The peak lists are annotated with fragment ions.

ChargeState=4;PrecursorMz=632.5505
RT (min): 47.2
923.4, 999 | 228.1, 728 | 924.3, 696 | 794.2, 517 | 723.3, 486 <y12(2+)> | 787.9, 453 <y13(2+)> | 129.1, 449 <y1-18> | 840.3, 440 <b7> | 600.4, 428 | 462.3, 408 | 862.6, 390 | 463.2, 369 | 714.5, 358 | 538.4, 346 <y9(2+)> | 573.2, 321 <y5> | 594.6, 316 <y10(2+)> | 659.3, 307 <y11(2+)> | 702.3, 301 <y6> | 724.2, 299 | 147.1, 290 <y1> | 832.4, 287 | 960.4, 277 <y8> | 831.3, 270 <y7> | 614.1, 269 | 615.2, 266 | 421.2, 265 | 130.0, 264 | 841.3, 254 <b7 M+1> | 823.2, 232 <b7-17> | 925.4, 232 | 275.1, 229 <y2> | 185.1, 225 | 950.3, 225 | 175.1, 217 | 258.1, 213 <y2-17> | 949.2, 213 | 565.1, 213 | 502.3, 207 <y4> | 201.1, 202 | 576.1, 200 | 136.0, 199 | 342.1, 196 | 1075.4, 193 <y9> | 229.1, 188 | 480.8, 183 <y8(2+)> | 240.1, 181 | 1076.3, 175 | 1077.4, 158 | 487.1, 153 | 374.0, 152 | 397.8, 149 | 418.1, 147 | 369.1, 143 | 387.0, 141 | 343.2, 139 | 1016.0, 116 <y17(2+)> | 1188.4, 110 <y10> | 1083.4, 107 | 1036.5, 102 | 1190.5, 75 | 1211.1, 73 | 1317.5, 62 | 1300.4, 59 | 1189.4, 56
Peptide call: MQTHVQDLEEQLDEEEAARQK (confidence 99%)
Matched intensity: 35%
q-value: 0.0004
Neutral mass: 2526.173 Da
Order not fixed by the main ion series: M1-H4, V5-D7, A18-R19

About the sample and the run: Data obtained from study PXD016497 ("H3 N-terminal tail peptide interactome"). Derived from Xenopus laevis. The study asks why the histone variant H3.3, and in particular its serine 31, is required for Xenopus gastrulation. Biotinylated H3.3 N-terminal tail peptides (wild type, S31A, phospho-mimic S31D) were used as baits in pull-downs from interphase or mitotic Xenopus egg extracts to identify proteins attracted or repelled by the S31 change. The sample: material: egg extract; extract: biotinylated H3.3 N-terminal tail peptide pull-down, streptavidin beads. Cleavage enzyme: trypsin. MS/MS on Orbitrap Fusion, fragmentation by HCD. Fragments were measured at unit resolution, so match them within 0.5 m/z.